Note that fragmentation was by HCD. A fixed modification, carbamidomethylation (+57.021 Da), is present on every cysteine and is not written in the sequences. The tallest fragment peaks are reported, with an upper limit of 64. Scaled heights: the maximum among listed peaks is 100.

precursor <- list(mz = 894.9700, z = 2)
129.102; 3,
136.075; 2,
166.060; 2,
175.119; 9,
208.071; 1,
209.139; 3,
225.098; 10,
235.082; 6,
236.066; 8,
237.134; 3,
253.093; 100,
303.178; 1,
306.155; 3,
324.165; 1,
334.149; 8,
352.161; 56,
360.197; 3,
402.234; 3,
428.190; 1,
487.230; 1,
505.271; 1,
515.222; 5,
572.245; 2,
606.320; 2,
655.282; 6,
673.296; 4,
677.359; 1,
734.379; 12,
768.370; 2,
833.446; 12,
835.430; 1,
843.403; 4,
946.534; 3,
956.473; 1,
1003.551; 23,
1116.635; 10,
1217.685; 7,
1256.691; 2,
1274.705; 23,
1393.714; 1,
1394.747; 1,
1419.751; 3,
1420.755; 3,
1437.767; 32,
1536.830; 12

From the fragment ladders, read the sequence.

Precursor neutral mass is 1787.925 Da (m/z 894.9700, charge state 2+).

Reading from the C-terminal end, the y series starts at water plus a proton (19.018):
y1 175.119: +156.101 = R
y2 303.178: +128.059 = Q
y4 505.271: +202.093 = a gap that may be A + M, or T + T (this step gives no order)
y5 606.320: +101.049 = T
y6 677.359: +71.039 = A
y7 734.379: +57.020 = G
y8 833.446: +99.067 = V
y9 946.534: +113.088 = L/I
y10 1003.551: +57.017 = G
y11 1116.635: +113.084 = L/I
y12 1217.685: +101.050 = T
y13 1274.705: +57.020 = G
y14 1437.767: +163.062 = Y
y15 1536.830: +99.063 = V
Remaining mass between the last y ion and MH+: 252.10 = a gap that may be D + H (this step gives no order)

Here is the b series, read from the N-terminus and starting from a proton (1.007):
b2 253.093: +252.086 = a gap that may be D + H (this step gives no order)
b3 352.161: +99.068 = V
b4 515.222: +163.061 = Y
b5 572.245: +57.023 = G
b6 673.296: +101.051 = T
b8 843.403: +170.107 = a gap that may be A + V, or G + L/I (this step gives no order)
b9 956.473: +113.070 = L/I

Partial sequence: [252.086]VYGTLGLVGAT[202.093]QR. Mass does not tell L from I, so L stands for either.

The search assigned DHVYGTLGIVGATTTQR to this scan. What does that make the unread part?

Gap 252.086 -> DH (252.086)
Gap 202.093 -> TT (202.095)
Total: 1787.917 Da calculated, 1787.925 Da from the precursor.

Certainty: confident, 99%
Fragment ions: 136.075: Y immonium, 175.119: y1, 209.139: int(HV-28), 225.098: a2, 235.082: b2-18, 237.134: int(HV), 253.093: b2, 303.178: y2, 324.165: a3, 334.149: b3-18, 352.161: b3, 487.230: a4, 505.271: y4, 515.222: b4, 572.245: b5, 606.320: y5, 655.282: b6-18, 673.296: b6, 677.359: y6, 734.379: y7, 768.370: b7-18, 833.446: y8, 843.403: b8, 946.534: y9, 956.473: b9, 1003.551: y10, 1116.635: y11, 1217.685: y12, 1256.691: y13-18, 1274.705: y13, 1419.751: y14-18, 1420.755: y14-17, 1437.767: y14, 1536.830: y15